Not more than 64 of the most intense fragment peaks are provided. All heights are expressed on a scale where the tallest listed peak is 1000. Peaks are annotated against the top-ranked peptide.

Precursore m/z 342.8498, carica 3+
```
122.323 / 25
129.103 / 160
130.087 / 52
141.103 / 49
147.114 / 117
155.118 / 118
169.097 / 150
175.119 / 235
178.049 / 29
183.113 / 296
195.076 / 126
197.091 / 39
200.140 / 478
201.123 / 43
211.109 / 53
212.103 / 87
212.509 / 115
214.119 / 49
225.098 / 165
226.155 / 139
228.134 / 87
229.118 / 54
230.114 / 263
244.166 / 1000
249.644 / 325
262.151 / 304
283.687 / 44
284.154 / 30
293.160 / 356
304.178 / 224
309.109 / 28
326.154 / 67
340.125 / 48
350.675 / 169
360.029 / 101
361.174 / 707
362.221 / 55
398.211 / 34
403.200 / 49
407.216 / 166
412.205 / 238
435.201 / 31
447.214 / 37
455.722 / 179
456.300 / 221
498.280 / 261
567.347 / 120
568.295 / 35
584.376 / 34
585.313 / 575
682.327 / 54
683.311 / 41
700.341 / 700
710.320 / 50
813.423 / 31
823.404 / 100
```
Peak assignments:
y1 +R: 175.119
y2 +S: 262.151
y4 +HV: 498.280
y4^2: 249.644
y5 +S: 585.313
y5^2: 293.160
y6 +D: 700.341
y6^2: 350.675
y7 +L: 813.423
y7^2: 407.216
b2 +VN: 214.119
y5-H2O^2: 284.154
y6-H2O: 682.327
y6-NH3: 683.311
y7-H2O^2: 398.211
y8-NH3^2: 455.722
b2-NH3: 197.091
internal DSH: 340.125
Peptide candidates:
- VNLDSHVSR: 0.99
Calculated mass: 1025.5254 Da; Bond coverage: 6 of 8; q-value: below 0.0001; Protein: Cobaltochelatase subunit CobS (BruAb1_1997, Q57AN5); Protein's organism: Brucella abortus; Neutral mass: 1025.528 Da

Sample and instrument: The specimen is from Brucella abortus. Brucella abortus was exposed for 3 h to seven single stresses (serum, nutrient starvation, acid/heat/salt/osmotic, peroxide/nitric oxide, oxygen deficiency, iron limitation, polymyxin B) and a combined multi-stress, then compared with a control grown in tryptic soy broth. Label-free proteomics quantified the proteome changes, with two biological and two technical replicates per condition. Recorded for this sample: strain: 104-M; material: cells. Peptides were produced with trypsin as the protease. The mass spectrometer used for acquisition was Q Exactive.